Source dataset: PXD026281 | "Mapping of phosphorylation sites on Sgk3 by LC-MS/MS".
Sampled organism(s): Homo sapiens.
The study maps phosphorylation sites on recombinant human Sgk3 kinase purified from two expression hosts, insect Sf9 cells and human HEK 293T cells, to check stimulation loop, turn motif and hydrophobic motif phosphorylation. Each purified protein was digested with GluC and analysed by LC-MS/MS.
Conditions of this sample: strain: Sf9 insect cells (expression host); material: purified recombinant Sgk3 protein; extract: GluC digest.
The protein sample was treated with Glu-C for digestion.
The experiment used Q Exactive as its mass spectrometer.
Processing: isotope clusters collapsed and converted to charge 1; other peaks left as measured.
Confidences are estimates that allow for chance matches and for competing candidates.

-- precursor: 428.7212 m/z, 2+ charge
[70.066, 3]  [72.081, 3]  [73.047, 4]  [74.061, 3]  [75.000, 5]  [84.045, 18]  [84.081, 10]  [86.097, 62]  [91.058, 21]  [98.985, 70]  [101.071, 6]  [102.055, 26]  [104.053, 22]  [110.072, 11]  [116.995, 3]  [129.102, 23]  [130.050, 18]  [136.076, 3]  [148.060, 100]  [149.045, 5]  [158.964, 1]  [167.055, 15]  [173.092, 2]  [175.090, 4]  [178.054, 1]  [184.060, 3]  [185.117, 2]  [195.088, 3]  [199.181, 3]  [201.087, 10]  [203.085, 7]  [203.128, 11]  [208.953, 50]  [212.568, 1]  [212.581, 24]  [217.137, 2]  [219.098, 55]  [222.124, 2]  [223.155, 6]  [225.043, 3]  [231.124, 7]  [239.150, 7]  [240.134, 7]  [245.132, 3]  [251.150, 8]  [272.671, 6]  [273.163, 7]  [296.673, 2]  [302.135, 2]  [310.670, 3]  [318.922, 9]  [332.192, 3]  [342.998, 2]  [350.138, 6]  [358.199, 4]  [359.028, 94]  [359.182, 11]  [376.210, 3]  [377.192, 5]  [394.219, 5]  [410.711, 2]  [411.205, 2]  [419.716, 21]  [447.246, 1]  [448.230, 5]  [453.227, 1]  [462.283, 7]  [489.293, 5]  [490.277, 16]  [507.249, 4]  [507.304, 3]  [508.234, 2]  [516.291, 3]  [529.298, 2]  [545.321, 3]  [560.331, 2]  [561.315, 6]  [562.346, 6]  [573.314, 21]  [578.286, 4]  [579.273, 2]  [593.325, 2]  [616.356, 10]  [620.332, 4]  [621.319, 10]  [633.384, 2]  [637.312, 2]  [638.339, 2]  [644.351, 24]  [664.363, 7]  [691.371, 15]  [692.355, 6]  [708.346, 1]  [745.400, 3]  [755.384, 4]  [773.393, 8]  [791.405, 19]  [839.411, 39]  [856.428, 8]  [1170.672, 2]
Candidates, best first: {"QKHIMAE": 0.99}
Modifications: none
Precursor mass error: +0.7 ppm
Share of listed intensity explained: 42%
Backbone bonds with an ion: 4 of 6
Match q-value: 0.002
Protein match: Serine/threonine-protein kinase Sgk3 (SGK3, Q96BR1)
Position in protein: 204-210
Species: Homo sapiens
Precursor neutral mass: 855.428 Da
Residues the ladder does not order: Q1-H3
Fragment matches: 84.05 imm E-H2O | 84.08 imm K-NH3 | 86.10 imm L/I | 101.07 a1 | 102.06 imm E | 104.05 imm M | 110.07 imm H | 130.05 y1-H2O | 148.06 y1 | 201.09 y2-H2O | 219.10 y2 | 239.15 b2-H2O | 240.13 b2-NH3 | 310.67 b5-H2O++ | 350.14 y3 | 376.21 b3-H2O | 377.19 b3-NH3 | 394.22 b3 | 419.72 parent-H2O++ | 453.23 HIMA internal | 489.29 b4-H2O | 490.28 b4-NH3 | 507.30 b4 | 620.33 b5-H2O | 621.32 b5-NH3 | 638.34 b5 | 691.37 b6-H2O | 692.36 b6-NH3 | 856.43 parent